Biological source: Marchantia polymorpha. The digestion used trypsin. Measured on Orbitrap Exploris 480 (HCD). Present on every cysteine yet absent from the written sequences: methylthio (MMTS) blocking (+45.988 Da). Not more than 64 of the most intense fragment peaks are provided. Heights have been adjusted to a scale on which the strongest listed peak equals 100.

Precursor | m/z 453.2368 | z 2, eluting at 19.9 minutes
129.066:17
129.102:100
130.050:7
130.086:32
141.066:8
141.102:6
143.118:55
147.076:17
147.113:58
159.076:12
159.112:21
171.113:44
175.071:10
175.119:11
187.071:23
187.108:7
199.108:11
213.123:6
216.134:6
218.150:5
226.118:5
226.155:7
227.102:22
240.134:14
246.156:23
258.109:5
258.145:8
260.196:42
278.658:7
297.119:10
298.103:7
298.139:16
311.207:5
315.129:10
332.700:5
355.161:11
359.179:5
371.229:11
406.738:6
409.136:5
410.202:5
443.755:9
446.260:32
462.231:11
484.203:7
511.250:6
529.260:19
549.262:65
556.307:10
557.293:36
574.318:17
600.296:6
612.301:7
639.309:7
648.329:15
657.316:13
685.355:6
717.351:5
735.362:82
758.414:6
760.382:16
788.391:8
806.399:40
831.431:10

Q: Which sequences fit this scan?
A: VASVSSEAR, probability 0.99

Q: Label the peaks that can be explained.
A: 143.118 is a2, 171.113 is b2, 175.119 is y1, 240.134 is b3-H2O, 246.156 is y2, 258.145 is b3, 359.179 is y7-H2O++, 462.231 is y4, 549.262 is y5, 648.329 is y6, 717.351 is y7-H2O, 735.362 is y7, 788.391 is y8-H2O, 806.399 is y8
Another precursor seems to contribute: SSKPEAGEQGELK (3+), giving 147.113 is y1, 175.071 is b2, 260.196 is y2, 446.260 is y4, 529.260 is b5, 574.318 is y5, 600.296 is b6, 657.316 is b7, 760.382 is y7